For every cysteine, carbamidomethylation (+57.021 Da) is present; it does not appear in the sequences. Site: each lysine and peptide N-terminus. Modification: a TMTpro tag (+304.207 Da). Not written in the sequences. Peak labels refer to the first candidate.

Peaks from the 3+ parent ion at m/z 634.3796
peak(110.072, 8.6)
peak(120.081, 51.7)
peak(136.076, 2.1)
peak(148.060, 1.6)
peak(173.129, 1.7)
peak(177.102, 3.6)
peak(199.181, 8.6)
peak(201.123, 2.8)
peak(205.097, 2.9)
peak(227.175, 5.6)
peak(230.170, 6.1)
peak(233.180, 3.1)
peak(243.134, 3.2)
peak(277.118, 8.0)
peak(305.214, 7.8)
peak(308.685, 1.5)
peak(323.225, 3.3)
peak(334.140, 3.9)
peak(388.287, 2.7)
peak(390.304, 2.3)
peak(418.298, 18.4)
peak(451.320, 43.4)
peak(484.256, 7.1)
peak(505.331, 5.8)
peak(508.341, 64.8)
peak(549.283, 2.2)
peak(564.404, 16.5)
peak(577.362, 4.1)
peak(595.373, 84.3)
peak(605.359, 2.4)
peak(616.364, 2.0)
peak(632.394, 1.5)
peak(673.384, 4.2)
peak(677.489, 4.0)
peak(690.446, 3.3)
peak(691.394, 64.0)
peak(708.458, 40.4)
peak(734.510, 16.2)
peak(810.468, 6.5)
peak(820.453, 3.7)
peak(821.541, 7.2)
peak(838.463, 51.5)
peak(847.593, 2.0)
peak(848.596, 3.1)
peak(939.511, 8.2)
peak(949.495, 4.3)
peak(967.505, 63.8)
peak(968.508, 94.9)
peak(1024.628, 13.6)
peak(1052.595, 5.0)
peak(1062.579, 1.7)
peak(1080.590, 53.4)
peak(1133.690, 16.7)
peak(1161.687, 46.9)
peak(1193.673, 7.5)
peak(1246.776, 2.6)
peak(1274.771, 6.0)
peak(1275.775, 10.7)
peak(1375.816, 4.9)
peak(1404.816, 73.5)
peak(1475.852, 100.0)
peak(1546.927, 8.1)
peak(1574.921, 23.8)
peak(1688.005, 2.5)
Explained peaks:
451.32 → y1 +K
508.34 → y2 +G
595.37 → y3 +S
708.46 → y4 +L
821.54 → y5 +L
418.30 → b1 +I
505.33 → b2 +S
691.39 → b4 +EG
838.46 → b5 +F
967.51 → b6 +E
1080.59 → b7 +L
1193.67 → b8 +L
577.36 → y3-18
690.45 → y4-18
616.36 → b3-18
673.38 → b4-18
820.45 → b5-18
949.50 → b6-18
1062.58 → b7-18
390.30 → a1
810.47 → a5
939.51 → a6
1052.60 → a7
173.13 → int. LS-28
177.10 → int. GF-28
199.18 → int. LL-28
201.12 → int. LS
205.10 → int. GF
227.18 → int. LL
243.13 → int. EL
277.12 → int. FE
334.14 → int. EGF
120.08 → imm. F
305.21 → whole tag
Match: ISEGFELLLSGK, very strong
Molecular formula: C75[13C]14H147N15[15N]4O25
Precursor mass error: +0.2 ppm
Matched intensity: 57%
Cleavages seen: 10 of 11
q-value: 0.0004
Protein match: Alcohol dehydrogenase 1-like (LOC103067257, A0A9F5MWZ9)
Position in protein: 358-369
Species: Python bivittatus
Order not fixed by the main ion series: E3-G4

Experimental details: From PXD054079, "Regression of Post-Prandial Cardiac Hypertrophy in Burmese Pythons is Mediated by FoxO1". Derived from Python bivittatus. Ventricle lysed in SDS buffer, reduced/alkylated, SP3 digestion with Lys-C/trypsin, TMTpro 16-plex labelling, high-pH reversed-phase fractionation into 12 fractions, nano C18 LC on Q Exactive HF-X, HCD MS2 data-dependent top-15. The enzyme used for digestion was trypsin. Analysis was carried out on Q Exactive HF-X. These are deconvoluted peaks, so an ion of higher charge, the precursor included, can appear at its 1+ m/z.